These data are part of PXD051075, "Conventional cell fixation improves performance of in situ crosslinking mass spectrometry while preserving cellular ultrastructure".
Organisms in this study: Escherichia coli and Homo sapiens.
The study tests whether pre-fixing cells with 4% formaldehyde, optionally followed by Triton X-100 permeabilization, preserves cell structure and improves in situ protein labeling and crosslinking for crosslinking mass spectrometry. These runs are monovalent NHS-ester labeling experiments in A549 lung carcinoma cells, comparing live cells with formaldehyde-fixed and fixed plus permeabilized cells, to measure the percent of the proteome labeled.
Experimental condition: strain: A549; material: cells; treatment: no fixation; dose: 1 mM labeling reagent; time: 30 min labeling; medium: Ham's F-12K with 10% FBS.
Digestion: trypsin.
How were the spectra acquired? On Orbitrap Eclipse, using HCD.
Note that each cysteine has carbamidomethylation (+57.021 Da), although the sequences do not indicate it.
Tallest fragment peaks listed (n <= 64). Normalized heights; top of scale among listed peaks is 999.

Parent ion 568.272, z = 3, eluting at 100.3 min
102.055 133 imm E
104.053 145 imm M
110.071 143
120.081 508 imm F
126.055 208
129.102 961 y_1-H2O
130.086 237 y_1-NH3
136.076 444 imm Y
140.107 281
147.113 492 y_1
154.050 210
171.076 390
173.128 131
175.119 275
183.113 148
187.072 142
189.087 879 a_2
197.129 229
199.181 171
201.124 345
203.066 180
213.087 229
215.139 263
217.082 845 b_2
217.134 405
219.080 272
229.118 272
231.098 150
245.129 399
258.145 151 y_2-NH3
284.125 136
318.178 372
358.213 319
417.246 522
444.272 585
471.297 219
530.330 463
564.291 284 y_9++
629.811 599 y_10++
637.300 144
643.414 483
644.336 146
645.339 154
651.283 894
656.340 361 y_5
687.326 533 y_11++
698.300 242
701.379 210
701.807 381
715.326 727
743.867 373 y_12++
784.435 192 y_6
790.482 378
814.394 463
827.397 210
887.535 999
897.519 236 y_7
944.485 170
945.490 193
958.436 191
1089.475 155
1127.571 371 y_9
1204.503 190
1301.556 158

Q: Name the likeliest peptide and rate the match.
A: SEIDMN[+0.9840]DIKAFYQK
Reliability: 98%